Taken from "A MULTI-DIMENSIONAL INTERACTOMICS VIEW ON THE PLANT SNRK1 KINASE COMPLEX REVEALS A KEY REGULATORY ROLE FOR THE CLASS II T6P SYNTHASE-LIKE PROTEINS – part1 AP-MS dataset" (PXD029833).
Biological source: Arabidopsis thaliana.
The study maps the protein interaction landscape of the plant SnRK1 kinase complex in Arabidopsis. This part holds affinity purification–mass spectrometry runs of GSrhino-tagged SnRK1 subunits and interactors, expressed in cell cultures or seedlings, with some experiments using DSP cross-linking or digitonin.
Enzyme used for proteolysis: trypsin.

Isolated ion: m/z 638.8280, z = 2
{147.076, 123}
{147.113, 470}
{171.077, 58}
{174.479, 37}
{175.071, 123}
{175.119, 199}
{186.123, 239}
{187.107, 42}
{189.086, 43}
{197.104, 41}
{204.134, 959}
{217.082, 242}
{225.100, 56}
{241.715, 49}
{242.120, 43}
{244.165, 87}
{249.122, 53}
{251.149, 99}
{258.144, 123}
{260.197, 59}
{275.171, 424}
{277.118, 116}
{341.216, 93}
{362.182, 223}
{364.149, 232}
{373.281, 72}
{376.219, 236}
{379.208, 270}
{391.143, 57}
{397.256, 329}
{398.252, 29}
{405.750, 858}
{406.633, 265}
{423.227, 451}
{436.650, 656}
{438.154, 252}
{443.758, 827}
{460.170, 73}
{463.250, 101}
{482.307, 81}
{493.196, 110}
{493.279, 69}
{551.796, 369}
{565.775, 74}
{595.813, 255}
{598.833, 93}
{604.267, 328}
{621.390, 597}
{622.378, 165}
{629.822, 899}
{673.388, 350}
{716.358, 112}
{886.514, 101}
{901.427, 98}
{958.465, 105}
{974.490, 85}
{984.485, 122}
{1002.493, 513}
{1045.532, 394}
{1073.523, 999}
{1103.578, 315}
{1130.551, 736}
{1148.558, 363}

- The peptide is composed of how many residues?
  13 residues long.

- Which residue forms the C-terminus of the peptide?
  Lysine (K).

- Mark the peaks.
  y1+ (147.113) | y2+ (204.134) | y3+ (275.171) | y4+ (376.219) | y5+ (463.250) | y7+ (673.388) | y9+ (886.514) | y9++ (443.758) | y11++ (551.796) | b2+ (175.071) | b4+ (391.143) | b6+ (604.267) | b9+ (901.427) | b10+ (1002.493) | b11+ (1073.523) | b12+ (1130.551) | b12++ (565.775) | y2-H2O+ (186.123) | y2-NH3+ (187.107) | y3-NH3+ (258.144) | a2+ (147.076) | a10+ (974.490) | a11+ (1045.532) | precursor-H2O++ (629.822) | int ST-H2O (171.077) | int ST (189.086) | int TD (217.082)

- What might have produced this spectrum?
  - SSTDGRPLSTAGK | 99%

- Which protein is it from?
  Protein RDM16 (RDM16, Q9C7E7), residues 206 to 218 (other genes whose proteins hold it: 1).

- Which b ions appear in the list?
  b2, b4, b6, b9, b10, b11 and b12.

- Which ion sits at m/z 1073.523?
  mz=1073.523; ion=b11+; description=the first 11 residues (SSTDGRPLSTA), charge 1+

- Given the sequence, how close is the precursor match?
  Referenced to the computed m/z of 638.8282, the error is -0.3 ppm.